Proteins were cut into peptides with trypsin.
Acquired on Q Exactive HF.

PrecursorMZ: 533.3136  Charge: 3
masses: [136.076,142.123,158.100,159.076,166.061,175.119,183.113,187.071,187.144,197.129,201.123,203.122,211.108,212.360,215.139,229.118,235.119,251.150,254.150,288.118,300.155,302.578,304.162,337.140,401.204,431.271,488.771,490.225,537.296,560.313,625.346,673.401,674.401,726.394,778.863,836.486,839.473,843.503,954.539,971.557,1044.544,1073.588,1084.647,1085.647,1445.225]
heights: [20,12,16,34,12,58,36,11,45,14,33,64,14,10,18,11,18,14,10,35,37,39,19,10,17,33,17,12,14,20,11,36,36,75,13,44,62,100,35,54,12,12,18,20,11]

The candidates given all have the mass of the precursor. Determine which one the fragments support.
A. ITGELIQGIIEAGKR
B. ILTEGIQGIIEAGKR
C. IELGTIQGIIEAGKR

Answer: A, ITGELIQGIIEAGKR.

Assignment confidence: near certain, 99%
Identified fragments: 843.503 is y8+, 175.119 is y1+, 971.557 is y9+, 187.144 is a2+, 300.155 is int GEL, 673.401 is y6+, 954.539 is y9-NH3+, 288.118 is int TGE, 431.271 is y4+, 1085.647 is y10+ isotope, 560.313 is y5+, 1084.647 is y10+, 215.139 is b2+, 401.204 is b4+, 197.129 is b2-H2O+, 254.150 is b3-H2O+